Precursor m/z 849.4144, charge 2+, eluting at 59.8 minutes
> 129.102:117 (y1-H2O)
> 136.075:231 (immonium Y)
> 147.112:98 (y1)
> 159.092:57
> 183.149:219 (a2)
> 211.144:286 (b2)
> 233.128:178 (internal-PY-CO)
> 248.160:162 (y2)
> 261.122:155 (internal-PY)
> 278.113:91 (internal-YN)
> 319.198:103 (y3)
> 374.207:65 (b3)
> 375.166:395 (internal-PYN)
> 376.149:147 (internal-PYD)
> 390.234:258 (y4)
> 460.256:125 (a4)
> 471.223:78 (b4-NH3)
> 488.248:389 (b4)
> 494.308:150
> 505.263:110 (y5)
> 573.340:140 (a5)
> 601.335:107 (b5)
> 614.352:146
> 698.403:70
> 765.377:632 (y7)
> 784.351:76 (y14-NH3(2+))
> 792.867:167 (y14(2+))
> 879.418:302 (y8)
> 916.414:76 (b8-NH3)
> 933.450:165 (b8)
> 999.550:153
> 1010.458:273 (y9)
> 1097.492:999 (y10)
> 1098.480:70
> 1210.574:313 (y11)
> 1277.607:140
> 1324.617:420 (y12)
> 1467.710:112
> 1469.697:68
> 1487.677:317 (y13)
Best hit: LPYNLSMNPYDAATK - firm
PTMs: none
Calculated monoisotopic mass: 1696.8131 Da
Explained intensity: 88%
Organism: Sordaria macrospora
Neutral mass: 1696.814 Da

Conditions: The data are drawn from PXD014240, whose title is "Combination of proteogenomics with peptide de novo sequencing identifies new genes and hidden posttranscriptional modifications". The origin of the sample is Sordaria macrospora. Proteins were subjected to digestion with trypsin.